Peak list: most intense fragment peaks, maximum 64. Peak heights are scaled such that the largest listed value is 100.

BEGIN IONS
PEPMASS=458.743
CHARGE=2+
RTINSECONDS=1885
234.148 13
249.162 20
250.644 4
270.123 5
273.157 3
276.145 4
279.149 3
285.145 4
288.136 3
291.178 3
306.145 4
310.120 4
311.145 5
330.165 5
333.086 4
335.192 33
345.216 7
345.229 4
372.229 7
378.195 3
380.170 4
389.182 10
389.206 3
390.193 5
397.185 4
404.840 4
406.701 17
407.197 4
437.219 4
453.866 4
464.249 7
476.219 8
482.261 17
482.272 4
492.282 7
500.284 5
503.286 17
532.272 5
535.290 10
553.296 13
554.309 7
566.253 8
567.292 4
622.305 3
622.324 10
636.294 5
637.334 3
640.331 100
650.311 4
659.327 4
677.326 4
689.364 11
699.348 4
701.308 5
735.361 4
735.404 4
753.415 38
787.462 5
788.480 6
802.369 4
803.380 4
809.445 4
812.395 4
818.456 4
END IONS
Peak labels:
y(2): 234.148
y(3): 335.192
y(4): 482.261
y(5): 553.296
y(6): 640.331
y(7): 753.415
y(4)-H2O: 464.249
y(5)-H2O: 535.290
y(6)-H2O: 622.324
y(7)-H2O: 735.404
a(2): 249.162
int(SAF-H2O): 288.136
int(SAF): 306.145
Ranking:
  YLSAFTSK	firm
Monoisotopic mass: 915.4702 Da; Intensity explained: 51%; Bonds covered: 6 of 7; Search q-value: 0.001; Source protein: Thy-1 membrane glycoprotein (THY1, P04216); Species: Homo sapiens; Specificity: one end was not made by the enzyme

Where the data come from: The sample analysed here came from Homo sapiens. Experimental condition: material: cerebral cortex; clinical group: chronic traumatic encephalopathy; extract: sarkosyl-insoluble fraction. Enzymatic digestion was performed using trypsin. Spectra were acquired on timsTOF Pro.